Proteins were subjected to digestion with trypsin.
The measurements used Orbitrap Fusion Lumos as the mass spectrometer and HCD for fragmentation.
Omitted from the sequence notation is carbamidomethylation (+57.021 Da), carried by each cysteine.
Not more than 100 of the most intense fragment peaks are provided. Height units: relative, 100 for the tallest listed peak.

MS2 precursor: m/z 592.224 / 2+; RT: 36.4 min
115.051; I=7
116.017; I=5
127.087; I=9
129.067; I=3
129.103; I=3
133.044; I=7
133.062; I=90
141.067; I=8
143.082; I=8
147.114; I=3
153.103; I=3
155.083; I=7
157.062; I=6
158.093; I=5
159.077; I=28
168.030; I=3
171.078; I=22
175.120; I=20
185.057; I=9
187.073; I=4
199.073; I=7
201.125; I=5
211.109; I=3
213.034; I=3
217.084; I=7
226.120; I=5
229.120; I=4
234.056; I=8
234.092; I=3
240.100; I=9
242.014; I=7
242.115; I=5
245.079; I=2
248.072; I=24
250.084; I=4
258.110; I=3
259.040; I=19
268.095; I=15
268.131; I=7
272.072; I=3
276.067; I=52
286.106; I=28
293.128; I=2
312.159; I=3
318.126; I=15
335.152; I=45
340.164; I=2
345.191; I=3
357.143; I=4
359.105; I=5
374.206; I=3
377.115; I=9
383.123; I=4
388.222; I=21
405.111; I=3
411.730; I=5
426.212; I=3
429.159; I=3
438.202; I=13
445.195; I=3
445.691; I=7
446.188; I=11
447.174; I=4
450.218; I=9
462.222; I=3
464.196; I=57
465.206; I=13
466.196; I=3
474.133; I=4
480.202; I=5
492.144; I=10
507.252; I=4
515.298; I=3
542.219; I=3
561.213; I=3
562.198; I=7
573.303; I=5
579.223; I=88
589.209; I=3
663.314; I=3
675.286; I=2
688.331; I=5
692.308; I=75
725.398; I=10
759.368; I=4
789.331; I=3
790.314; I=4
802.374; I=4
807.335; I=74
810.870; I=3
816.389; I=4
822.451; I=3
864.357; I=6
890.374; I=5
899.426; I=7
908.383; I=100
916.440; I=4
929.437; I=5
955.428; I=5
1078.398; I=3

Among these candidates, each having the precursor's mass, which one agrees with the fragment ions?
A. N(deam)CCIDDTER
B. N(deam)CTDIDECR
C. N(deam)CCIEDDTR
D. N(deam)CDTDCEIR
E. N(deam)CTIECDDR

Best fit: B
Counting the matched b and y ions gives 3 for A, 10 for B, 3 for C, 5 for D and 5 for E.

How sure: 0.99
Peak assignments:
- y7, 908.383
- y4, 579.223
- y5, 692.308
- y6, 807.335
- y3, 464.196
- b2, 276.067
- y2, 335.152
- a2, 248.072
- y1, 175.120
- b2-NH3, 259.040
- y2-NH3, 318.126
- y3-H2O, 446.188
- b4, 492.144
- b3, 377.115
- immonium C(cam), 133.044
- y7-H2O²⁺, 445.691
- internal TD-H2O, 199.073
- y4-NH3, 562.198
- internal TD, 217.084
- y7-H2O, 890.374
- internal DI-CO, 201.125
- y1-NH3, 158.093
- b3-H2O, 359.105
- y6-NH3, 790.314
- b4-H2O, 474.133
- internal DI, 229.120
- internal TDID, 445.195
- y4-H2O, 561.213
- y6-H2O, 789.331
- internal DEC, 405.111
- y5-NH3, 675.286
- internal DE, 245.079